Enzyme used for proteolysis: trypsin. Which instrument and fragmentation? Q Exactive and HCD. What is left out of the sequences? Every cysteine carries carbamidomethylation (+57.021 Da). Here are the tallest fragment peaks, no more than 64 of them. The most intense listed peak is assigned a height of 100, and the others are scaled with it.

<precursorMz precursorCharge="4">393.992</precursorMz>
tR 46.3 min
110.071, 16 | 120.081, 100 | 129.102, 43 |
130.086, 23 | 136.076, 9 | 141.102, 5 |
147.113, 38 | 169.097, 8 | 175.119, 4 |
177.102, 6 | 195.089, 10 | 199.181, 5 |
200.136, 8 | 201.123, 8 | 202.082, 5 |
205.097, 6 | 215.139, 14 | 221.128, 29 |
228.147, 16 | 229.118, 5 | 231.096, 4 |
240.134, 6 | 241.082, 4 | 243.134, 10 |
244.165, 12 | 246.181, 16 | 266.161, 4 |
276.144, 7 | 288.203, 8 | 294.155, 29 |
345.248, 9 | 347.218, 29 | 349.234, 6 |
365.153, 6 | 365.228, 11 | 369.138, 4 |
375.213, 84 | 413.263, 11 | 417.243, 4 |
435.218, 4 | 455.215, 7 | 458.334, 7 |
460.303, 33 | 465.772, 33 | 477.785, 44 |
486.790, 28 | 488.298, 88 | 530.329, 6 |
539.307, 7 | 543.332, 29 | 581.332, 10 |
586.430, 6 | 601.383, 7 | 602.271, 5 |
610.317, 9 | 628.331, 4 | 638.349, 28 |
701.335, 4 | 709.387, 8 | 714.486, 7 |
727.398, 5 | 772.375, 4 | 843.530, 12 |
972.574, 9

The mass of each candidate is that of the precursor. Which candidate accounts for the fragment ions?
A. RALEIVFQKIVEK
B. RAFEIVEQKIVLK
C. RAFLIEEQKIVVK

C

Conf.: near certain, 99%
Assigned peaks: 120.081: Imm-F, 488.298: b(4), 375.213: b(3), 477.785: y(8)-H2O^2, 129.102: y(1)-H2O, 147.113: y(1), 460.303: a(4), 543.332: y(9)^2, 347.218: a(3), 486.790: y(8)^2, 130.086: y(1)-NH3, 228.147: b(2), 246.181: y(2), 215.139: internal IE-CO, 843.530: y(7), 413.263: y(7)-H2O^2, 243.134: internal IE, 345.248: y(3), 972.574: y(8), 458.334: y(4), 601.383: b(5), 714.486: y(6), 586.430: y(5), 349.234: y(6)-NH3^2